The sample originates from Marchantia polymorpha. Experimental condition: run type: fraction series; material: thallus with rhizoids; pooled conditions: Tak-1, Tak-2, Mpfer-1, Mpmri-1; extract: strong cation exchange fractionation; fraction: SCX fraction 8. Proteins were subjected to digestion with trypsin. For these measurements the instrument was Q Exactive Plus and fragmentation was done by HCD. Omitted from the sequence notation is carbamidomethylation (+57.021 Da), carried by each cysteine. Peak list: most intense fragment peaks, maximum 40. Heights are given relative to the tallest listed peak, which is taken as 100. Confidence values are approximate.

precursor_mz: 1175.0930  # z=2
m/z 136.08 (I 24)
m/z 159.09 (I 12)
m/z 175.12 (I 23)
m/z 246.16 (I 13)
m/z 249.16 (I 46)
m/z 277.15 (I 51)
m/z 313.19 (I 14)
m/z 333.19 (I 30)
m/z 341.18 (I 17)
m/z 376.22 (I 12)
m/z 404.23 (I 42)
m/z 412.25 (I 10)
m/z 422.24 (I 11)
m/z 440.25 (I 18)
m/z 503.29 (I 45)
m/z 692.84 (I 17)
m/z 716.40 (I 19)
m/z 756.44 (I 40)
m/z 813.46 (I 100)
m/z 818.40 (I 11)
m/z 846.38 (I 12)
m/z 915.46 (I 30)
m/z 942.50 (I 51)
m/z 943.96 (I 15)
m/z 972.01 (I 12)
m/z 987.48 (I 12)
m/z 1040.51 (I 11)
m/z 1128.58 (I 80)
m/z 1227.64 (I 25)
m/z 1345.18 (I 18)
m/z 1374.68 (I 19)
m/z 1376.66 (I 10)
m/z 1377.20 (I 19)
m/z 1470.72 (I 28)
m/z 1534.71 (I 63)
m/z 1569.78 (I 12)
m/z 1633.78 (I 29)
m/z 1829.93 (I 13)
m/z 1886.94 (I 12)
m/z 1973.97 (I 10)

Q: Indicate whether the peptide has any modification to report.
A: Yes, namely oxidation on M10.

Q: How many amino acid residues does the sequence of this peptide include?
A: It contains 22 residues.

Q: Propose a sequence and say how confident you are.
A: YIVSGPVVCM(+15.99)VWEGPGVVASAR (prob. 0.99)

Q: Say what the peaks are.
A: {"y1": 175.12, "y2": 246.16, "y3": 333.19, "y4": 404.23, "y5": 503.29, "y8": 756.44, "y9": 813.46, "y10": 942.50, "y11": 1128.58, "y12": 1227.64, "y13": 1374.68, "y14": 1534.71, "y15": 1633.78, "y17++": 915.46, "y18": 1886.94, "y18++": 943.96, "y19": 1973.97, "y19++": 987.48, "b2": 277.15, "b3": 376.22, "b7": 716.40, "y14-CH4SO": 1470.72, "y15-CH4SO": 1569.78, "a2": 249.16, "internal-VSGP": 341.18, "imm. Y": 136.08, "imm. W": 159.09}

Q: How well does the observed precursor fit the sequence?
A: Calculated m/z 1175.0901 implies an error of +2.4 ppm.

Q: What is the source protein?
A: Nucleoside diphosphate kinase (Mp_5g03780, A0AAF6BEN1), residues 154 to 175.

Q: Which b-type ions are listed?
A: b2, b3 and b7.